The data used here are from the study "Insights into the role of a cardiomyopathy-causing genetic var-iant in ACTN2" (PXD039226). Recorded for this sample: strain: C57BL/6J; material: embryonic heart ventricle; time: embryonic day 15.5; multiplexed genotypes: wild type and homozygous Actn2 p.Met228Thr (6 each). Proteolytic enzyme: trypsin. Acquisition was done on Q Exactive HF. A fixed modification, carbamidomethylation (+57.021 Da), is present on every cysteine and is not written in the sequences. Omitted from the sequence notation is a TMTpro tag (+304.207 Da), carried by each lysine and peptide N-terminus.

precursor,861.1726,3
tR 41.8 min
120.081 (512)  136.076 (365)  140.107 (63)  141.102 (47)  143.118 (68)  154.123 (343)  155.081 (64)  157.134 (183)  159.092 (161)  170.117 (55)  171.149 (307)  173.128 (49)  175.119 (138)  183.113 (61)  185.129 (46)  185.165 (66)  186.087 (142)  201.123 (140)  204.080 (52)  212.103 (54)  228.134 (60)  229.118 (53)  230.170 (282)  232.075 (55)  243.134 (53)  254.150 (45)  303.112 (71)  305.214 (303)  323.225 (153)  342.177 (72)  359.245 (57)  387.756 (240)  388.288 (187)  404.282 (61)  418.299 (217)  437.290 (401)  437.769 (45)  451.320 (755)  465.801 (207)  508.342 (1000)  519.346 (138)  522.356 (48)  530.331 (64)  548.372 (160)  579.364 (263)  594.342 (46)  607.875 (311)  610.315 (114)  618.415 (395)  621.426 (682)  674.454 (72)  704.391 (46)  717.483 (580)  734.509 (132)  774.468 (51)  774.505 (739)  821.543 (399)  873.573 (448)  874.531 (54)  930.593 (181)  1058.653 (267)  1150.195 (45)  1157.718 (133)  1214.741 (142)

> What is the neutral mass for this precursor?
2580.496 Da, found by subtracting 1.00728 from the m/z and multiplying the difference by 3.

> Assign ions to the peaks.
451.320 y1 +K, 508.342 y2 +G, 621.426 y3 +L, 734.509 y4 +I, 821.543 y5 +S, 418.299 b1 +I, 519.346 b2 +T, 618.415 b3 +V, 717.483 b4 +V, 774.505 b5 +G, 873.573 b6 +V, 930.593 b7 +G, 1058.653 b8 +Q, 1157.718 b9 +V, 1214.741 b10 +G, 359.245 y4-NH3 2+, 704.391 y11-NH3 2+, 157.134 internal AI-CO, 173.128 internal TV-CO, 183.113 internal TV-H2O, 185.129 internal AI, 186.087 internal GQ, 201.123 internal TV, 204.080 internal AC-CO, 228.134 internal QV, 232.075 internal AC, 303.112 internal ACA, 342.177 internal GVGQ, 305.214 tag ion

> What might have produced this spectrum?
ITVVGVGQVGMACAISILGK
Probability: 0.99

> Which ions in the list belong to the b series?
b1, b2, b3, b4, b5, b6, b7, b8, b9 and b10.

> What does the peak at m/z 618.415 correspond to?
The ion b3 gives the peak at m/z 618.415; it corresponds to the first 3 residues (ITV), charge 1+.